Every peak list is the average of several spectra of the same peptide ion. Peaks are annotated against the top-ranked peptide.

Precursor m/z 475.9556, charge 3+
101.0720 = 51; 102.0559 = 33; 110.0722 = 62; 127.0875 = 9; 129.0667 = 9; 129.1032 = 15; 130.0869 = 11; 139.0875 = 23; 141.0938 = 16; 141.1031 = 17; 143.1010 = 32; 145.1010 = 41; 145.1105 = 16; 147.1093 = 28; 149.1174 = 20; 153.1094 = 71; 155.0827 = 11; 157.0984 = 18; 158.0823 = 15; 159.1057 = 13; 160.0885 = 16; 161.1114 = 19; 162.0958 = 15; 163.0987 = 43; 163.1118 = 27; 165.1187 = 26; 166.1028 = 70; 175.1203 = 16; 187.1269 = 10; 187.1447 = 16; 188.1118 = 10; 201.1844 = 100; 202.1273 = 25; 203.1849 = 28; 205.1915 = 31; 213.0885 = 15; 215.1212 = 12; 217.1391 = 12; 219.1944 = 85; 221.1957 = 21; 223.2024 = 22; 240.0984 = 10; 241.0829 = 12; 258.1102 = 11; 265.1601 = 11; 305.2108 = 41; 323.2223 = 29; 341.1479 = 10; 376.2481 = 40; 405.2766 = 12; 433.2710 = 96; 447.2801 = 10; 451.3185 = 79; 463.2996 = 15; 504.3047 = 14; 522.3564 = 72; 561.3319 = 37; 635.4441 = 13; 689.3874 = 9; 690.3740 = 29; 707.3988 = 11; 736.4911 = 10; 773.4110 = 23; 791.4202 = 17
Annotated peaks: 101.0720 (Imm-Q), 102.0559 (Imm-E), 305.2108 (cleaved tag), 405.2766 (a1), 433.2710 (b1), 451.3185 (y1), 522.3564 (y2), 561.3319 (b2), 635.4441 (y3), 690.3740 (b3), 736.4911 (y4), 773.4110 (b4-H2O), 791.4202 (b4)
First choice: [iTRAQ8plex]-QQETLAK[iTRAQ8plex] [very high]
Modifications: an iTRAQ 8-plex tag on the N-terminus and an iTRAQ 8-plex tag on K7
Formula: C48[13C]14H108N16[15N]2O19
Monoisotopic mass: 1424.8449 Da
Source protein: Protein HemX (hemX, P09127)
Taxon: Escherichia coli
Residues the ladder does not order: none

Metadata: Sample species: Escherichia coli. The technique used to fragment the peptides was HCD.